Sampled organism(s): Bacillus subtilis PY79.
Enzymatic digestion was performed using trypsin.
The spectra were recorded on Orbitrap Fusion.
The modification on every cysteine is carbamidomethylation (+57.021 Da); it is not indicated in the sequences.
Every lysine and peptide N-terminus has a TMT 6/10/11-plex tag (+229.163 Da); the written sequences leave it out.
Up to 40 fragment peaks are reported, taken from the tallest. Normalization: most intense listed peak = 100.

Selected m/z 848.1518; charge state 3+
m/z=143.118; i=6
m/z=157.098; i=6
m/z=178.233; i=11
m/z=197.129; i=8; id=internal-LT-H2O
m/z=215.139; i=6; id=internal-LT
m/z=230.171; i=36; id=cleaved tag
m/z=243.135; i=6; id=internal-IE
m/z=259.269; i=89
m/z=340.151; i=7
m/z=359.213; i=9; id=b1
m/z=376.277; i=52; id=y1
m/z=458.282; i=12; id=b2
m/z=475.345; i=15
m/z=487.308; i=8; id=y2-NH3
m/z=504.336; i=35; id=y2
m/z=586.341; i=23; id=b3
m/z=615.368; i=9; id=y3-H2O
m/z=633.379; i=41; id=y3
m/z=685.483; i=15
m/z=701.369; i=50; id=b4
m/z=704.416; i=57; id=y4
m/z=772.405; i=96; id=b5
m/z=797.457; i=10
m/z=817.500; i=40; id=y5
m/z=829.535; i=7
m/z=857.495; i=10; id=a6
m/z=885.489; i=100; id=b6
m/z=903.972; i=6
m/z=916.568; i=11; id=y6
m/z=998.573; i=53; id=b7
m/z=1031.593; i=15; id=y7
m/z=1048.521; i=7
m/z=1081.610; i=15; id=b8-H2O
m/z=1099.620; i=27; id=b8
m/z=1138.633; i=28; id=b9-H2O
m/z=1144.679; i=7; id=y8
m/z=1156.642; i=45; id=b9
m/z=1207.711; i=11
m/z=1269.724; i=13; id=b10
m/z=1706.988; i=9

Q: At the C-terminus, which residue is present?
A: K, that is, lysine.

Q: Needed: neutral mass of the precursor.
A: That works out to 2541.434 Da: (m/z − 1.00728) × 3.

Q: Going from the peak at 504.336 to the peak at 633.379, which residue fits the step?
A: The step is 129.043; glutamate (E) has residue mass 129.043 and matches it.

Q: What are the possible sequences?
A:
  EVQN[Deamidated]AILTGIELDVLAEQK | secure

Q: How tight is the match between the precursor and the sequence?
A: We calculate m/z 848.1509, so the error is +1.1 ppm.